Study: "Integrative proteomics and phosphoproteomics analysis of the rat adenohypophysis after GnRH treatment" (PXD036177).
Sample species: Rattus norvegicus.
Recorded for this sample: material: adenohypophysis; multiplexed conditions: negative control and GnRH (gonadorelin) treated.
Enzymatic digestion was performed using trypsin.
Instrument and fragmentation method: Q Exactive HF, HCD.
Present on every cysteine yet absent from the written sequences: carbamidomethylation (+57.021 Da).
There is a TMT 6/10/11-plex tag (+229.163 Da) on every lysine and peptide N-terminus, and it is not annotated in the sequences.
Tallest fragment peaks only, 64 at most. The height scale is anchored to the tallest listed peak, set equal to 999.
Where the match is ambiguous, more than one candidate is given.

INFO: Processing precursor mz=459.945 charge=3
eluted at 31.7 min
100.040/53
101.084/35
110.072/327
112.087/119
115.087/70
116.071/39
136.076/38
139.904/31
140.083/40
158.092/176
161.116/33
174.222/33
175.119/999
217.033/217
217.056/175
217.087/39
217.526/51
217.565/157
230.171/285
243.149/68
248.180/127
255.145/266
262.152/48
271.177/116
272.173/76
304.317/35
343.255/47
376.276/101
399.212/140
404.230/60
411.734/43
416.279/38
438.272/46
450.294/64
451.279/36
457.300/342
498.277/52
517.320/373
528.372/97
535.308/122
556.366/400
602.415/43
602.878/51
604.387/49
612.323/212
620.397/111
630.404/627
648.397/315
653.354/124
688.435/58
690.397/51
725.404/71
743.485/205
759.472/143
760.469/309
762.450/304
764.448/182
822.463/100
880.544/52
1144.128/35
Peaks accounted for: y1 +R (175.119); y2 +S (262.152); y3 +H (399.212); y4 +V (498.277); y5 +N (612.323); y6 +L (725.404); y7 +P (822.463); y7++ (411.734); b1 +L (343.255); b2 +N (457.300); b3 +V (556.366); b6 +PLN (880.544); y1-NH3 (158.092); a3 (528.372); imm(H) (110.072); imm(R-NH3) (112.087); tag ion (230.171)
Possible peptides: {"LNVPLNVHSR": 0.99}
Calculated mass: 1376.8091 Da | Intensity explained: 41% | Cleavages seen: 9 of 9